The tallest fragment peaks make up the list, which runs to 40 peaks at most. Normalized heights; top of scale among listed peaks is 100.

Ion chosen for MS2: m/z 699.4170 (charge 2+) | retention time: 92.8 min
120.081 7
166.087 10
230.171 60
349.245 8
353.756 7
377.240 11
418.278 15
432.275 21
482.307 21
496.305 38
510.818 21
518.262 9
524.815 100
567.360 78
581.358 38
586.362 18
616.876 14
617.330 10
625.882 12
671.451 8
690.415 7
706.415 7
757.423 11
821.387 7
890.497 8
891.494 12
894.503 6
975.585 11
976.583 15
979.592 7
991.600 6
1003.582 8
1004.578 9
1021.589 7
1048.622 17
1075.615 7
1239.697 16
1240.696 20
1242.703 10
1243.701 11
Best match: (tmt)-FK(tmt)EQGIAF
Confidence: 95%
Modified residues: a TMT 6/10/11-plex tag on the N-terminus and a TMT 6/10/11-plex tag on K2 | Molecular formula: C61[13C]8H106N12[15N]2O16 | Intensity explained: 49% | Neutral mass: 1396.819 Da | Cleavage: one end was not made by the enzyme | Order not fixed by the main ion series: K2-Q4
Ions assigned: 166.09 [y1], 1021.59 [y7], 377.24 [b1], 991.60 [b4], 496.31 [b4^2], 1048.62 [b5], 524.82 [b5^2], 581.36 [b6^2], 616.88 [b7^2], 518.26 [y5-NH3], 1003.58 [y7-H2O], 349.25 [a1], 690.42 [prec-H2O^2], 120.08 [immonium F], 230.17 [tag ion], 1004.58 [y7-H2O 13C]

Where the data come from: Sample: Desulfitobacterium hafniense DCB-2. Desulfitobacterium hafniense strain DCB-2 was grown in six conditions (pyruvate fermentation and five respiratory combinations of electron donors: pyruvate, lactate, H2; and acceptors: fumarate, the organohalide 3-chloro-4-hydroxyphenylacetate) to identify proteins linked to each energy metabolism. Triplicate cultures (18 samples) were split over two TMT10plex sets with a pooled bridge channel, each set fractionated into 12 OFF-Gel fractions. Experimental condition: strain: DCB-2; material: cells; extract: OFF-Gel peptide fraction; fraction: 06. Protease for the digest: trypsin. For these measurements the instrument was Orbitrap Fusion Lumos and fragmentation was done by HCD.